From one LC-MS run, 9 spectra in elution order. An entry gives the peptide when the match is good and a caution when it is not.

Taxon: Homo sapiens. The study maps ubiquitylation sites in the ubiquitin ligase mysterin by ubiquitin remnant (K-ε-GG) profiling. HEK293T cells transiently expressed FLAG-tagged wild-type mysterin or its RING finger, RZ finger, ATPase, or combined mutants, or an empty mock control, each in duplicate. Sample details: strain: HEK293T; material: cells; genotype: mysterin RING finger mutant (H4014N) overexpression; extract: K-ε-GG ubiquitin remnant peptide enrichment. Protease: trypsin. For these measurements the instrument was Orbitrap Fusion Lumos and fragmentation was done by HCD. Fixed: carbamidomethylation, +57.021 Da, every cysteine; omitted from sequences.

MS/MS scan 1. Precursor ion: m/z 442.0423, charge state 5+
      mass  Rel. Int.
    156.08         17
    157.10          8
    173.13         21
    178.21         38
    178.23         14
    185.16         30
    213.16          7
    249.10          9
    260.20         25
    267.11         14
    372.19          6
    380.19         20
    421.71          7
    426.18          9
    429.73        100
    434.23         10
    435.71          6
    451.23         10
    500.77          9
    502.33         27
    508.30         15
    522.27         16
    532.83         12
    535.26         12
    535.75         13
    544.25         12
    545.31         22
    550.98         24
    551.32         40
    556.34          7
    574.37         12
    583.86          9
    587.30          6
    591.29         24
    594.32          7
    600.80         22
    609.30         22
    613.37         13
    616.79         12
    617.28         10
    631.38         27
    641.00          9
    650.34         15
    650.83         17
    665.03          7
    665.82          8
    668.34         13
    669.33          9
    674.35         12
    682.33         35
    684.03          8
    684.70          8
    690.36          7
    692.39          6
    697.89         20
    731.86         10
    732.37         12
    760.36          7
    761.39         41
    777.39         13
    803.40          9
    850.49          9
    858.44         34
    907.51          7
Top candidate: VLQCHKPVHAEYLEK(gg)LK
ID confidence: 90%
Interpreted peaks:
260.20  y2
502.33  y3
631.38  y4
907.51  y6
213.16  b2
650.34  b11²⁺
731.86  b12²⁺
613.37  y4-H2O
185.16  a2
732.37  b12²⁺ isotope

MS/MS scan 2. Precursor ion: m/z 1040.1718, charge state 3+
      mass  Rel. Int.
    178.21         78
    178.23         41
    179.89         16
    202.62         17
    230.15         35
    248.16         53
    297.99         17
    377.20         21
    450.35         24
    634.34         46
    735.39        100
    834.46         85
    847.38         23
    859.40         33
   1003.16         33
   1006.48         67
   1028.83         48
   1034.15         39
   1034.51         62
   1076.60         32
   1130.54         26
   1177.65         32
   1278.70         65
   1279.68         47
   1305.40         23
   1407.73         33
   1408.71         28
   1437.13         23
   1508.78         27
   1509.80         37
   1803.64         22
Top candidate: TKSENGLEFTSSGSANTETTK(gg)VTGSLETK
ID confidence: 90%
Interpreted peaks:
248.16  y2
377.20  y3
634.34  y6
735.39  y7
834.46  y8
1076.60  y9
1177.65  y10
1278.70  y11
1407.73  y12
1508.78  y13
1130.54  y21²⁺
230.15  b2
859.40  b8
1006.48  b9
847.38  b17-H2O²⁺
1034.15  prec-H2O³⁺
1034.51  prec-NH3³⁺

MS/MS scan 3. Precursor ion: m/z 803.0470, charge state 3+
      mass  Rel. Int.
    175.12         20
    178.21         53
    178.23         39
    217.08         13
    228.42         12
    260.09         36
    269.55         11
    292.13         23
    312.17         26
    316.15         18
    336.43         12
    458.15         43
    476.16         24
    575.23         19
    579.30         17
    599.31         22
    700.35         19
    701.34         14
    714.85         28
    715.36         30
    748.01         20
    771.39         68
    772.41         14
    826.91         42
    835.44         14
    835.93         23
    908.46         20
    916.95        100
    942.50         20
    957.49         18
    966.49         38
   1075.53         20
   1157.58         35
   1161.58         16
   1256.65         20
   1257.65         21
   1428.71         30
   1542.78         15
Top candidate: SGDSEVYQLGDVSQK(gg)TTWHR
ID confidence: 99%
Interpreted peaks:
175.12  y1
312.17  y2
599.31  y4
700.35  y5
942.50  y6
1157.58  y8
579.30  y8²⁺
1256.65  y9
1428.71  y11
714.85  y11²⁺
771.39  y12²⁺
835.44  y13²⁺
916.95  y14²⁺
966.49  y15²⁺
260.09  b3
476.16  b5
575.23  b6
826.91  y13-NH3²⁺
957.49  y15-H2O²⁺
458.15  b5-H2O
217.08  SE internal
292.13  YQ internal
316.15  SEV internal
715.36  y11²⁺ isotope
1257.65  y9 isotope

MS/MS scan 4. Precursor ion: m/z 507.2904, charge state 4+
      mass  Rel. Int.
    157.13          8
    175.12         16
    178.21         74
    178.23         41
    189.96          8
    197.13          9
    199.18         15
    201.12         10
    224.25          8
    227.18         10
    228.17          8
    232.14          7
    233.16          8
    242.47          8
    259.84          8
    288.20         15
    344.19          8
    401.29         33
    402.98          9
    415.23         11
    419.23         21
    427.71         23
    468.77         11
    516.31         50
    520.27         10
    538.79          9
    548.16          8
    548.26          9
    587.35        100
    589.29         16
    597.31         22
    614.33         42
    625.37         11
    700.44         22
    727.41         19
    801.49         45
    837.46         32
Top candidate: KVQSGNINAAK(gg)TIADIIR
ID confidence: 99%
Interpreted peaks:
175.12  y1
288.20  y2
401.29  y3
516.31  y4
587.35  y5
700.44  y6
801.49  y7
228.17  b2
614.33  b6
727.41  b7
597.31  b6-NH3
199.18  II-CO internal
227.18  II internal
344.19  K(gg)T internal
415.23  AK(gg)T internal

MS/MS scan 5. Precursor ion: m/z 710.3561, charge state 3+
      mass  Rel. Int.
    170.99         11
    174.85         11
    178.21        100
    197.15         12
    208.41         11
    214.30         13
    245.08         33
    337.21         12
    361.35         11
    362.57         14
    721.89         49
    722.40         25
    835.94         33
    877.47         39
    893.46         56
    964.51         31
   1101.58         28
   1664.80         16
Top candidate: EDVDDIK(gg)VHSPYEISIR
ID confidence: 90%
Interpreted peaks:
877.47  y7
964.51  y8
1101.58  y9
721.89  y11²⁺
835.94  y13²⁺
893.46  y14²⁺
245.08  b2

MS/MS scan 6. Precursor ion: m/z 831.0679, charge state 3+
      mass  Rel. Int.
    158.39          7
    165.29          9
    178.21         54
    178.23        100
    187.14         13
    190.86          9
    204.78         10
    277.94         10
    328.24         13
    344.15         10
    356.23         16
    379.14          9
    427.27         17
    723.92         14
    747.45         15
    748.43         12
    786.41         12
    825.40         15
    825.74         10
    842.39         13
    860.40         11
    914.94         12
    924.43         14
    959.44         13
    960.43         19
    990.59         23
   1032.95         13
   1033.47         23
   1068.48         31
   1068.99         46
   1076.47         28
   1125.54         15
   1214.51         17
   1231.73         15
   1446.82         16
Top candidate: K(gg)LAFAYLEDLHSEFDEQHGK
ID confidence: 90%
Interpreted peaks:
860.40  y7
1076.47  y9
842.39  y14²⁺
959.44  y16²⁺
1032.95  y17²⁺
1068.48  y18²⁺
356.23  b2
427.27  b3
328.24  a2
825.40  prec-NH3³⁺
1068.99  y18²⁺ isotope

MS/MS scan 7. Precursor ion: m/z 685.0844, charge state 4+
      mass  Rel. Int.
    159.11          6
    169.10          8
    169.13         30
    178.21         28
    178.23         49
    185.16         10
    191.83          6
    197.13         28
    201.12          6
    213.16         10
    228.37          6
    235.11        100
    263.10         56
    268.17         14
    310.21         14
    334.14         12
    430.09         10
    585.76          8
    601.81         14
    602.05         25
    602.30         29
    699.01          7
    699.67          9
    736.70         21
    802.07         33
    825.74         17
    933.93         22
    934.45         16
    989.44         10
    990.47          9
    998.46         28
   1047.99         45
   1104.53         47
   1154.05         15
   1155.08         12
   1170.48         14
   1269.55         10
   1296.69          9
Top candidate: DFAPVIVEAFK(gg)HVSSETDESCKK
ID confidence: 80%
Interpreted peaks:
1170.48  y10
585.76  y10²⁺
1269.55  y11
933.93  y15²⁺
998.46  y16²⁺
1047.99  y17²⁺
1104.53  y18²⁺
736.70  y18³⁺
1154.05  y19²⁺
802.07  y20³⁺
825.74  y21³⁺
263.10  b2
334.14  b3
989.44  y16-H2O²⁺
235.11  a2
169.10  AP internal
169.13  PV-CO internal
185.16  VI-CO internal
197.13  PV internal
213.16  VI internal
268.17  APV internal
310.21  PVI internal

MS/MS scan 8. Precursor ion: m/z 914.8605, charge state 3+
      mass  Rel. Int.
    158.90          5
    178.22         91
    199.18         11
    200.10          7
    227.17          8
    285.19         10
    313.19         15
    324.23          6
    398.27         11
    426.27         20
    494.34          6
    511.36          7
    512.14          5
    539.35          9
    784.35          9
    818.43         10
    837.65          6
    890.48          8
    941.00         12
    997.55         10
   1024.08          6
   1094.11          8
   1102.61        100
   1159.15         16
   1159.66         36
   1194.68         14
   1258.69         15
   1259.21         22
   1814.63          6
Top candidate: LLGAALPLLTK(gg)EQLHLVMQGDVIR
ID confidence: 90%
Interpreted peaks:
818.43  y7
890.48  y14²⁺
941.00  y15²⁺
997.55  y16²⁺
1102.61  y18²⁺
1159.15  y19²⁺
1194.68  y20²⁺
1258.69  y22²⁺
227.17  b2
426.27  b5
539.35  b6
1094.11  y18-NH3²⁺
199.18  a2
511.36  a6
200.10  GAA internal
313.19  LGAA internal
324.23  LPL internal
1159.66  y19²⁺ isotope

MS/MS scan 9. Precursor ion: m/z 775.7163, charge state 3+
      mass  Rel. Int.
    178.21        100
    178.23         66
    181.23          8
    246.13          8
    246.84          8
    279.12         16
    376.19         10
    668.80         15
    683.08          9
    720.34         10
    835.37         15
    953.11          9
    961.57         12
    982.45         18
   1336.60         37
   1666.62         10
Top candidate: FMLVLASNLPEQFDCAINSR
ID confidence: 90%
Interpreted peaks:
376.19  y3
720.34  y6
835.37  y7
982.45  y8
1336.60  y11
668.80  y11²⁺
279.12  b2